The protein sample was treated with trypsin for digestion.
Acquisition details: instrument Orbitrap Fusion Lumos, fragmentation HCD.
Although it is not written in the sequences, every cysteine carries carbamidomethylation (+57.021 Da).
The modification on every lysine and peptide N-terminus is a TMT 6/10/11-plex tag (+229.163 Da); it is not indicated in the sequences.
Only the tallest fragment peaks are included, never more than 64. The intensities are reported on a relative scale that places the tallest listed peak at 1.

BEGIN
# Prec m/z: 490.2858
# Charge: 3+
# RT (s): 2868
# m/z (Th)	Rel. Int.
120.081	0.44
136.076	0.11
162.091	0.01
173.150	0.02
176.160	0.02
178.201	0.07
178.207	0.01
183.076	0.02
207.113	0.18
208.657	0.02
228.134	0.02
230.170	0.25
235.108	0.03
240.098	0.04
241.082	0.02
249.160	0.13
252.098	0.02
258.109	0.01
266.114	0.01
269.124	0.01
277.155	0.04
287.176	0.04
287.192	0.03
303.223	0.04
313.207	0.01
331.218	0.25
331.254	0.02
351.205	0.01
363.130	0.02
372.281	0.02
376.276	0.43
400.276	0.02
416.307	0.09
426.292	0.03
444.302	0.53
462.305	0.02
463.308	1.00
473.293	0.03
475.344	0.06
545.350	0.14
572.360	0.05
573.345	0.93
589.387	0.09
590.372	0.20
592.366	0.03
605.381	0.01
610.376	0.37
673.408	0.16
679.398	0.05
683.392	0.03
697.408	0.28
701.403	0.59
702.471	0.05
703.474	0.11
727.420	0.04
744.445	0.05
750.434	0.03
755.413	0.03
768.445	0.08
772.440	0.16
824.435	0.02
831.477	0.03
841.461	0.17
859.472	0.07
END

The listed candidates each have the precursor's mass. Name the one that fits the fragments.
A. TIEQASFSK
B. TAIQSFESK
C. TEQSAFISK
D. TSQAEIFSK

A (TIEQASFSK). Matched b and y ion counts: 11 for A, 3 for B, 3 for C and 5 for D.

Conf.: 0.99
Fragment assignments:
mz,ion
463.308,y2
573.345,b3
701.403,b4
444.302,b2
120.081,imm. F
376.276,y1
610.376,y3
697.408,y4
331.218,b1
230.170,intact tag
207.113,SF-CO internal
841.461,b6-H2O
772.440,b5
673.408,a4
545.350,a3
416.307,a2
768.445,y5
859.472,b6
679.398,y4-H2O
744.445,a5
240.098,EQ-H2O internal
303.223,a1
831.477,a6
750.434,y5-H2O
426.292,b2-H2O
235.108,SF internal
592.366,y3-H2O
755.413,b5-NH3
683.392,b4-H2O
258.109,EQ internal